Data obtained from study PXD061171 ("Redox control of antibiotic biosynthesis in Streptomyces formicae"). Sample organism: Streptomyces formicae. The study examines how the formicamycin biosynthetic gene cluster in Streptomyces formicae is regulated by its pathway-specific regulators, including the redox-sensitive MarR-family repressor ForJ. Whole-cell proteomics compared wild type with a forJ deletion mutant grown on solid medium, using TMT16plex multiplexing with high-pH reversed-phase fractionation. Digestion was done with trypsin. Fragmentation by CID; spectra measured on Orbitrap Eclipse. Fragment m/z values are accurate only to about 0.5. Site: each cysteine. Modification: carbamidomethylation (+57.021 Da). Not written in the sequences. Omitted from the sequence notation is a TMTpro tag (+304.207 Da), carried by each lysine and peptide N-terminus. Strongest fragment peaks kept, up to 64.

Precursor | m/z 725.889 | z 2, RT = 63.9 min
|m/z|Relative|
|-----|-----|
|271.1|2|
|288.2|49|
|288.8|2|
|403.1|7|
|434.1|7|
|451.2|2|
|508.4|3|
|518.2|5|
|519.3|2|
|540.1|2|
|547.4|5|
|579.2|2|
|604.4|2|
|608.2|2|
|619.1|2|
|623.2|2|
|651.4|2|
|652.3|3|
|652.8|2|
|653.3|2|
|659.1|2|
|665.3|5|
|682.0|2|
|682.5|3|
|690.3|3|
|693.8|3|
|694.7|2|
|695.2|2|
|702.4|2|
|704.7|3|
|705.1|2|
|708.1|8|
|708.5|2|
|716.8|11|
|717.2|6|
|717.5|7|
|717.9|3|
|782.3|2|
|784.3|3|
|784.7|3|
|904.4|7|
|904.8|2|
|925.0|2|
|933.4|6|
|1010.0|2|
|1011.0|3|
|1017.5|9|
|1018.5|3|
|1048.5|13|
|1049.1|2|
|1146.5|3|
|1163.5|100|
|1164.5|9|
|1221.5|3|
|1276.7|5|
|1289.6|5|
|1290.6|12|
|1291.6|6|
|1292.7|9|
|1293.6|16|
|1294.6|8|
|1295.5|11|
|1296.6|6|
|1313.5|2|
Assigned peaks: y2 at 288.2, y3 at 403.1, y4 at 518.2, y8 at 904.4, y9 at 1017.5, b1 at 434.1, b2 at 547.4, b3 at 604.4, b4 at 717.5, b6 at 933.4, b7 at 1048.5, b8 at 1163.5, b9 at 1276.7, b8-NH3 at 1146.5, p-H2O++ at 716.8, y9 isotope at 1018.5, b8 isotope at 1164.5
Call: ELGLSEDDLR (99%)
Formula: C55[13C]7H104N14[15N]2O23 | Calculated mass: 1449.7636 Da | Matched intensity: 59% | Bond coverage: 8 of 9 | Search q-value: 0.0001 | Protein: Transcriptional regulator, TetR family (KY5_7157c, A0A291QL53) | Species: Streptomyces formicae | Neutral mass: 1449.763 Da | Stretches of unproven order: S5-E6